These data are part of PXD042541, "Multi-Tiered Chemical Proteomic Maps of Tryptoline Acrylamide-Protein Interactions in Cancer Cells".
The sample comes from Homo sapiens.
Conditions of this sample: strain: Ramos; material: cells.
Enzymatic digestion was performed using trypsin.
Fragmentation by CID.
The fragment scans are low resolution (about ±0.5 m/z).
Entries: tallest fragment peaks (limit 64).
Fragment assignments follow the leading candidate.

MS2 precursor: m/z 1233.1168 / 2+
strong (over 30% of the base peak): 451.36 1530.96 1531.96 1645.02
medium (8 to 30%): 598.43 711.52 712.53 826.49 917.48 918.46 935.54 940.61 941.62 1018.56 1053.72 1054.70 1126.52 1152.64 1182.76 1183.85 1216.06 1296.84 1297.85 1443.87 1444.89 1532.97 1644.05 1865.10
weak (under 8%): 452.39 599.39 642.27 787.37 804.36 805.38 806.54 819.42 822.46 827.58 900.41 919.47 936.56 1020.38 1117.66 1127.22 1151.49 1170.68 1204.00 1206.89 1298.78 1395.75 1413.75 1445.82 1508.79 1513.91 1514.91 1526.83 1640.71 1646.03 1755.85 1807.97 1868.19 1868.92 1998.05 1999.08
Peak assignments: 451.36 y1+ +K(tmtpro), 598.43 y2+ +F, 711.52 y3+ +L, 826.49 y4+ +D, 940.61 y5+ +N, 1053.72 y6+ +L, 1182.76 y7+ +E, 1296.84 y8+ +N, 1443.87 y9+ +F, 1530.96 y10+ +S, 1644.05 y11+ +I, 1126.52 y17++, 822.46 b8+, 935.54 b9+ +I, 1513.91 y10-NH3+, 642.27 b7-NH3+, 804.36 b8-H2O+, 805.38 b8-NH3+, 917.48 b9-H2O+, 918.46 b9-NH3+, 1151.49 b11-H2O+, 1152.64 b11-NH3+, 1395.75 b13-NH3+, 1508.79 b14-NH3+, 1998.05 b18-NH3+, 452.39 y1+ iso1, 599.39 y2+ iso1, 806.54 b8-NH3+ iso1, 827.58 y4+ iso1, 919.47 b9-NH3+ iso1, 941.62 y5+ iso1, 1054.70 y6+ iso1, 1297.85 y8+ iso1, 1514.91 y10-NH3+ iso1, 1999.08 b18-NH3+ iso1
Matches:
* VDTDGNGYISFNELNDLFK(tmtpro) | confident
Precursor error: +4.4 ppm
Matched intensity: 59%
Bond coverage: 12 of 18
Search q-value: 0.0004
Protein match: Plastin-2 (LCP1, P13796)
Protein positions: 21-39
Taxon: Homo sapiens